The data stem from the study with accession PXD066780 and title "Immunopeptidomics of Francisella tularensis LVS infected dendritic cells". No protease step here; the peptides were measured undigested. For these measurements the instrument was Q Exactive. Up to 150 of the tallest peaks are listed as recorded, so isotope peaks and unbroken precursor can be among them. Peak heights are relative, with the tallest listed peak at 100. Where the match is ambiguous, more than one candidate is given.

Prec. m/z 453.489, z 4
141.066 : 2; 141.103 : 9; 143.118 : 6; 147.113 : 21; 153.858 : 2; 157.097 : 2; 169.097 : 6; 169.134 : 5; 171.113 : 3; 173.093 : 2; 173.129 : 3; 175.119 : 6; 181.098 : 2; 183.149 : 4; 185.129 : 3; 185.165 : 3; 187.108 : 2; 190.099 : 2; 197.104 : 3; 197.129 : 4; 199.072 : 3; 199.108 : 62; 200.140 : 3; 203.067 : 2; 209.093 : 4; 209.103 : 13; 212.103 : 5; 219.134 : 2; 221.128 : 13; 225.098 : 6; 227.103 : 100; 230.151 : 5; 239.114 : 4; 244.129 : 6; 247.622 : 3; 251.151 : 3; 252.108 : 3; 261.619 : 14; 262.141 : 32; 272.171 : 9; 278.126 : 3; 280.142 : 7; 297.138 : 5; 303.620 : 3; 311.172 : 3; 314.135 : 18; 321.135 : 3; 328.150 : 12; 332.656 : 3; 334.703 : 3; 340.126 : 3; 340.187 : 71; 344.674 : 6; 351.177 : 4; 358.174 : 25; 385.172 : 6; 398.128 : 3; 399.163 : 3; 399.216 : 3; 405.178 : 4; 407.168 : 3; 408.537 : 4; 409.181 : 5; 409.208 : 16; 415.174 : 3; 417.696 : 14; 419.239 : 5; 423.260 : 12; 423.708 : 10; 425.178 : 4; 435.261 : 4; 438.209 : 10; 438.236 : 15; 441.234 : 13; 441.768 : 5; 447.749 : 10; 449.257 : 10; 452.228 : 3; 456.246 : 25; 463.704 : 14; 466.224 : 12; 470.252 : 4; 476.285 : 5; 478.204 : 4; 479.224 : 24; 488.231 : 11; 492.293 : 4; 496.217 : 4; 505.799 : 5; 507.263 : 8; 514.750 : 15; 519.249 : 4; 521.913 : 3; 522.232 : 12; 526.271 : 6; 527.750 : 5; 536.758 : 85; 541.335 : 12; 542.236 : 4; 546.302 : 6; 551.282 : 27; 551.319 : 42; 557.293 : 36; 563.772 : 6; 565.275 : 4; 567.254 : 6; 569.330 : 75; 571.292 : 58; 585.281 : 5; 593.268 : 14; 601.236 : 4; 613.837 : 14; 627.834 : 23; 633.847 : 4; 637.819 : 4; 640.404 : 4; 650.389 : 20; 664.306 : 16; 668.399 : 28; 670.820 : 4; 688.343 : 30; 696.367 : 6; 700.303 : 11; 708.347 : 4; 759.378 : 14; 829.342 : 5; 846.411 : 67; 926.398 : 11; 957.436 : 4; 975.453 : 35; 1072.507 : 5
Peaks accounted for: y1+ = 147.113; y2+ = 262.141; y3+ = 409.208; y5+ = 551.282; y6+ = 688.343; y6++ = 344.674; y7+ = 759.378; y8+ = 846.411; y8++ = 423.708; y9+ = 975.453; y9++ = 488.231; y10+ = 1072.507; y10++ = 536.758; y10+++ = 358.174; b2+ = 230.151; b4+ = 456.246; b5+ = 569.330; b6+ = 668.399; b6++ = 334.703; y2-H2O+ = 244.129; y9-H2O+ = 957.436; y9-H2O++ = 479.224; y10-H2O++ = 527.750; b4-H2O+ = 438.236; b5-H2O+ = 551.319; b6-H2O+ = 650.389; a5+ = 541.335; a6+ = 640.404; internal AP-CO = 141.103; internal VA-CO = 143.118; internal AP = 169.097; internal VA = 171.113; internal TP-H2O = 181.098; internal TP = 199.108; internal PE-H2O = 209.093; internal AH = 209.103; internal PE = 227.103; internal AHA = 280.142; internal PES = 314.135; internal TPE = 328.150; internal PEI = 340.187; internal AHAA = 351.177; internal APES = 385.172; internal AAFD = 405.178; internal ESAH = 425.178; internal TPEI = 441.234; internal PESAH = 522.232; internal PESAHA = 593.268
Sequence: KTPEIVAPESAHAAFDK
Probability correct: 0.99
Competing matches: n/a
Molecular formula: C81H127N21O26; Monoisotopic mass: 1809.9261 Da; Backbone bonds with an ion: 13 of 16; Protein match: Sphingosine-1-phosphate lyase 1 (Sgpl1, Q8R0X7); Location: 231-247; Precursor neutral mass: 1809.927 Da